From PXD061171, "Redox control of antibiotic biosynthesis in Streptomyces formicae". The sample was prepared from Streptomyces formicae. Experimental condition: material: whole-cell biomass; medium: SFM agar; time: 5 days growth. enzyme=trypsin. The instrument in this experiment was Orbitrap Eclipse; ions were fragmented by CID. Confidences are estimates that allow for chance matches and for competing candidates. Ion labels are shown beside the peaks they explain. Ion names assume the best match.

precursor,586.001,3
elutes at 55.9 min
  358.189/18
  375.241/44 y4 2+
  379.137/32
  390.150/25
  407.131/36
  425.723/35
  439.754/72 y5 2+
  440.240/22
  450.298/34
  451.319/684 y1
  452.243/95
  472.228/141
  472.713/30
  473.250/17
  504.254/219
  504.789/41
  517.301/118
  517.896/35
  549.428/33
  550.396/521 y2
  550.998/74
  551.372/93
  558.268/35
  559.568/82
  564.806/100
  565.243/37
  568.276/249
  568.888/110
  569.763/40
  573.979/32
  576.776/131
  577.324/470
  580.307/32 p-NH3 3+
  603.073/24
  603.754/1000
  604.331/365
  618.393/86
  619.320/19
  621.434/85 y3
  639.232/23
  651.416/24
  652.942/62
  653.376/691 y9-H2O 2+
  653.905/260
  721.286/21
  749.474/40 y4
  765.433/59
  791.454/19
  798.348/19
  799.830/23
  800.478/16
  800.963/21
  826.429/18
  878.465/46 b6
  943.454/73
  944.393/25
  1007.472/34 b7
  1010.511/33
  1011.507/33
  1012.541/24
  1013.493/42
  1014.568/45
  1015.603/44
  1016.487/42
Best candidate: [TMTpro]-GAANPYEQAVK[TMTpro] - almost certain, 99%
Modified residues: a TMTpro tag on the N-terminus and a TMTpro tag on K11; Elemental formula: C66[13C]14H128N16[15N]4O23; Theoretical neutral mass: 1754.9812 Da; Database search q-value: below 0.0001; Protein match: Transglutaminase-like enzyme, putative cysteine protease (KY5_2076, A0A291Q6M9); Protein positions: 445-455; Species: Streptomyces formicae; Stretches of unproven order: G1-Y6